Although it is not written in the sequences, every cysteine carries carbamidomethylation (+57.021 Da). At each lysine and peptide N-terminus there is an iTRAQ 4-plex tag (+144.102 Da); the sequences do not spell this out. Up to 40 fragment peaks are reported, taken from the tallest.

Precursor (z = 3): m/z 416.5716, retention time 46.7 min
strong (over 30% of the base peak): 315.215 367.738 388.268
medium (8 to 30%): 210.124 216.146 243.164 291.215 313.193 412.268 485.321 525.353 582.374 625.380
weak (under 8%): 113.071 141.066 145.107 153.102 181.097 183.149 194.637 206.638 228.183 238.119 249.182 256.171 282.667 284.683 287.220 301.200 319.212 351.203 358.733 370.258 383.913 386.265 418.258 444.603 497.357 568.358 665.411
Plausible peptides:
* AVPIGT[Phospho]PPK [almost certain, 99%]
PTMs: phosphorylation on T6 | Formula: C49[13C]6H95N12[15N]2O16P | Monoisotopic mass: 1246.6930 Da | Backbone bonds with an ion: 8 of 8 | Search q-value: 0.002 | From protein: Protein PAT1 homolog 1 (PATL1, Q86TB9) | Species: Homo sapiens | Measured neutral mass: 1246.693 Da
Fragment ions:
- 291.215: y1 +K
- 388.268: y2 +P
- 194.637: y2(2+)
- 485.321: y3 +P
- 243.164: y3(2+)
- 216.146: b1 +A
- 315.215: b2 +V
- 412.268: b3 +P
- 525.353: b4 +I
- 582.374: b5 +G
- 370.258: y2-H2O
- 568.358: y4-H3PO4
- 284.683: y4-H3PO4(2+)
- 625.380: y5-H3PO4
- 313.193: y5-H3PO4(2+)
- 418.258: y7-H3PO4(2+)
- 665.411: b6-H3PO4
- 287.220: a2
- 497.357: a4
- 383.913: precursor-H3PO4(3+)
- 145.107: tag ion

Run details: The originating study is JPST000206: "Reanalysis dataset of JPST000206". The material is from Homo sapiens. Quantitative phosphoproteomics comparing a metastatic clone of the colorectal cancer cell line HCT116 with its non-metastatic parent clone. Experimental condition: strain: HCT116; material: cells; extract: IMAC phosphopeptide enrichment; itraq mix: metastatic clone (116, 117) and non-metastatic parent clone (114, 115). Proteins were digested with trypsin. These spectra were measured on LTQ Orbitrap Velos.